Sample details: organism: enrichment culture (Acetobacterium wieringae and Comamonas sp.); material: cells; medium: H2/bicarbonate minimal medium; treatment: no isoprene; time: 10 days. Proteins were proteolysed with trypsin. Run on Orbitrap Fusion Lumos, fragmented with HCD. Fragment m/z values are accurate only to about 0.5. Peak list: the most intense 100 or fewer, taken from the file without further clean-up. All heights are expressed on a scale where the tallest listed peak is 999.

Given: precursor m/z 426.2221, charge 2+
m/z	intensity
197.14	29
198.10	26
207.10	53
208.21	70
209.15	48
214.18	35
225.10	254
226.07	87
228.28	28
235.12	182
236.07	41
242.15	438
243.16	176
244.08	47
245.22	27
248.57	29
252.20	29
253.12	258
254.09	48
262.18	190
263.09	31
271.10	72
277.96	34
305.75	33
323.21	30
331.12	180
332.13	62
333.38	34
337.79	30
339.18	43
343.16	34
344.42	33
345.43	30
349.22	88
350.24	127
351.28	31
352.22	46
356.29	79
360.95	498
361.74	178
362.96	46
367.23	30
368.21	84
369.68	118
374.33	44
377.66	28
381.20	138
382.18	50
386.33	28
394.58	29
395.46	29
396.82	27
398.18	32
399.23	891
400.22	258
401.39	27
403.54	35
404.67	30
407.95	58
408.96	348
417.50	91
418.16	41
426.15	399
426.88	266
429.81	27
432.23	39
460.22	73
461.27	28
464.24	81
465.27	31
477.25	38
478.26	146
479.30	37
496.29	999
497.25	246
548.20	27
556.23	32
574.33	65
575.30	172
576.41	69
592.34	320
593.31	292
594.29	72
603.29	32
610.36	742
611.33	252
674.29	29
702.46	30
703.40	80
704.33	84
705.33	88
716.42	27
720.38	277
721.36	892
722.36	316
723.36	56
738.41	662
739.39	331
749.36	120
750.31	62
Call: IQNPHDK 0.99
Modifications: none
Molecular formula: C36H58N12O12
Theoretical neutral mass: 850.4297 Da
Share of listed intensity explained: 46%
Cleavages seen: 6 of 6
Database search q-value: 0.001
Order not shown by the fragments: none
Marked peaks:
- y4, 496.29
- y3, 399.23
- y5, 610.36
- y6, 738.41
- b2, 242.15
- y6 13C, 739.39
- y6-18, 720.38
- y3 13C, 400.22
- b2-17, 225.10
- y5 13C, 611.33
- y4 13C, 497.25
- y2, 262.18
- y4-18, 478.26
- y3-18, 381.20
- y6^2+, 369.68
- prec-18^2+, 417.50
- b6, 705.33
- b3, 356.29
- b3-17, 339.18
- a2, 214.18